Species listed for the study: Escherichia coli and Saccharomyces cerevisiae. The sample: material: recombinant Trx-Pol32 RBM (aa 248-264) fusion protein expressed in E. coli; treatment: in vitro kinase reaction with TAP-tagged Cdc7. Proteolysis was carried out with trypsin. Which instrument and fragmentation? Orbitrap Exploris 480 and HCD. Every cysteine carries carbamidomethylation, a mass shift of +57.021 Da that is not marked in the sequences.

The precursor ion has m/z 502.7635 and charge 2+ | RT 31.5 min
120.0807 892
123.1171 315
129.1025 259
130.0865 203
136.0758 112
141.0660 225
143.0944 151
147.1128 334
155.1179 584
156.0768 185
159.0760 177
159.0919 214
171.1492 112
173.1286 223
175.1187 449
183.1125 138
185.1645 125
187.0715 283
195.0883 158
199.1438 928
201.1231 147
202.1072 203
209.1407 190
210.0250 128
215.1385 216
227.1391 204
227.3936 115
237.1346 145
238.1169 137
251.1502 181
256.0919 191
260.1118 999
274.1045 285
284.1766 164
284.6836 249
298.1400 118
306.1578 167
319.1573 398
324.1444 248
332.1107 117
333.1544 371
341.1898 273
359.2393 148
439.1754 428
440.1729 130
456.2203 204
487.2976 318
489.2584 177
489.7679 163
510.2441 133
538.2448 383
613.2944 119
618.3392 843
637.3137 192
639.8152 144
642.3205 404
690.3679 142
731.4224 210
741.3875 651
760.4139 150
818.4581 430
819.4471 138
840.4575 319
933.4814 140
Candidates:
* ADSLMQLAR (0.99)
Molecular formula: C41H73N13O14S | Theoretical neutral mass: 1003.5121 Da | Explained intensity: 20% | Bond coverage: 7 of 8 | Cleavage: one end was not made by the enzyme
Peaks accounted for: y5 at 618.3392, y1 at 175.1187, y7 at 818.4581, y4 at 487.2976, b3 at 274.1045, b2 at 187.0715, y6 at 731.4224, b3-H2O at 256.0919, a2 at 159.0760, y3 at 359.2393, y8 at 933.4814